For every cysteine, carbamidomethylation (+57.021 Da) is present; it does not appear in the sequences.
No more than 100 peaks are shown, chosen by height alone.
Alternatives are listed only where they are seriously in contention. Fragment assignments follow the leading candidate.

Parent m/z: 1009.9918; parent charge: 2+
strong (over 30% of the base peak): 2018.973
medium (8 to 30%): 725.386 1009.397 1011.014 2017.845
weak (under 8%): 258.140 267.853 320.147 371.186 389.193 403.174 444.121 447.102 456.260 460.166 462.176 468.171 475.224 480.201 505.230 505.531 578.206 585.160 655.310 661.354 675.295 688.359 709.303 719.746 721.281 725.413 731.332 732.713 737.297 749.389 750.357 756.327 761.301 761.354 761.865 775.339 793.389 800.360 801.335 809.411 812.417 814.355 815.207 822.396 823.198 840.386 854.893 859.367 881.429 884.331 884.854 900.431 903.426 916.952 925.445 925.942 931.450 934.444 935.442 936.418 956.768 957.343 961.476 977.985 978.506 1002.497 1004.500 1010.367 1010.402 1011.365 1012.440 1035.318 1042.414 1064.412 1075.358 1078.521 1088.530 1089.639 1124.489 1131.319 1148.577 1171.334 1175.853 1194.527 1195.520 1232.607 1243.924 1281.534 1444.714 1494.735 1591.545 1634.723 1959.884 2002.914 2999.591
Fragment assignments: 258.140 (b3); 725.386 (y6); 800.360 (b8-18); 801.335 (b8-17); 812.417 (y7); 881.429 (y15^2+); 931.450 (b9); 977.985 (precursor-64^2+); 1078.521 (b10); 1088.530 (y9); 1634.723 (b15); 2018.973 (precursor)
Peptide matches:
- LGSLEGNM(+15.99)IFESPNELPR | 0.90
Mods: oxidation on M8 | Theoretical neutral mass: 2017.9779 Da | Share of listed intensity explained: 38%

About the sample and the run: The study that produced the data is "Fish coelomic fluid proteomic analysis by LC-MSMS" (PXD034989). Proteins were digested with trypsin. Acquisition instrument: timsTOF Pro.